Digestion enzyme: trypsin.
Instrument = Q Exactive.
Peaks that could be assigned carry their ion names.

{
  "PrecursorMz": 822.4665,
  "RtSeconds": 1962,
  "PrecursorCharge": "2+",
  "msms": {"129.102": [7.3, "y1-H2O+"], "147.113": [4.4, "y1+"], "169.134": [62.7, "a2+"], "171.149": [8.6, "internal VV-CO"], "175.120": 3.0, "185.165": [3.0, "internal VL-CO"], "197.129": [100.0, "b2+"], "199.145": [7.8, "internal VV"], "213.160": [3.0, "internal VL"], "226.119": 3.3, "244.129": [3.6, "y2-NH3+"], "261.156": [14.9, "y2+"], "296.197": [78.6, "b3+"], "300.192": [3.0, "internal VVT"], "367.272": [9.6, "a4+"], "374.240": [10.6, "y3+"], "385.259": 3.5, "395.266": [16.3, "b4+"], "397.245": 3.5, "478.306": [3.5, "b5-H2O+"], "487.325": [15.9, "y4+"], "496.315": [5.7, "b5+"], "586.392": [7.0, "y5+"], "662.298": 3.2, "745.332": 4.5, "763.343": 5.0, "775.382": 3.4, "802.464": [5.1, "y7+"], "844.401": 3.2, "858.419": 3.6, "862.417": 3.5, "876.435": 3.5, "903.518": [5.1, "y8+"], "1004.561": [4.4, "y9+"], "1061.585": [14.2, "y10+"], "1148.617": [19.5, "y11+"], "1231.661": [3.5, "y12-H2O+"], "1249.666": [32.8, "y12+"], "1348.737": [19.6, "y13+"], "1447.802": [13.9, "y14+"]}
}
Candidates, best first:
1. PVVVTSGTTSEVLLNK (very strong, 99%)
Molecular formula: C72H126N18O25 | Share of listed intensity explained: 92% | Backbone bonds with an ion: 13 of 15 | Stretches of unproven order: P1-V2, S10-E11